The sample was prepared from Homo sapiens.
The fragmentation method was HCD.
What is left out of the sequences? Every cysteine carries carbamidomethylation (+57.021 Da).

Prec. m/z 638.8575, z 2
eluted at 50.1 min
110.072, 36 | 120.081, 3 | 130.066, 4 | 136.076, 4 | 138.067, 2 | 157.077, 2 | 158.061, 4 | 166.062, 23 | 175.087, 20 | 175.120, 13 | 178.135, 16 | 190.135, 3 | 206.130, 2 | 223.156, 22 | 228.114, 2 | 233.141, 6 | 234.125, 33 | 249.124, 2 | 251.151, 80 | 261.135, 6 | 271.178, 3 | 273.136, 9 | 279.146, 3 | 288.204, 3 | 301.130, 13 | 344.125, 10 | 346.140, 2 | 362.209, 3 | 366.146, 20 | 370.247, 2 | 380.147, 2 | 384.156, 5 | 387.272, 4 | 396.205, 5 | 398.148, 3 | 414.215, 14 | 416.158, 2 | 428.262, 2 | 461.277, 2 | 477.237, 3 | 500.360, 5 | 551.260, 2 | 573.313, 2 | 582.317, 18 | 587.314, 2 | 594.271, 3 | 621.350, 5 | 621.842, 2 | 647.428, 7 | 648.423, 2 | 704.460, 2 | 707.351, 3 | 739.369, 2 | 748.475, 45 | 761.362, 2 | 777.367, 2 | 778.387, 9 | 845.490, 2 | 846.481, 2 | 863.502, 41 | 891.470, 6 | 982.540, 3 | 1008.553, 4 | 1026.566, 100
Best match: LHYDTFLVIR
How sure: 0.99
Other candidates: n/a
Modifications: none; Elemental formula: C61H93N15O15; Share of listed intensity explained: 69%; Bonds covered: 9 of 9; Precursor neutral mass: 1275.700 Da
Annotation: 110.072 (Imm-H), 120.081 (Imm-F), 136.076 (Imm-Y), 175.120 (y1), 223.156 (a2), 233.141 (b2-18), 249.124 (TF internal), 251.151 (b2), 271.178 (y2-17), 273.136 (HY-28 internal), 288.204 (y2), 301.130 (HY internal), 362.209 (TFL internal), 370.247 (y3-17), 380.147 (YDT internal), 387.272 (y3), 396.205 (b3-18), 414.215 (b3), 416.158 (HYD internal), 461.277 (TFLV internal), 477.237 (DTFL internal), 500.360 (y4), 573.313 (y9-18^2), 582.317 (y9^2), 647.428 (y5), 748.475 (y6), 777.367 (b6), 845.490 (y7-18), 846.481 (y7-17), 863.502 (y7), 1008.553 (y8-18), 1026.566 (y8)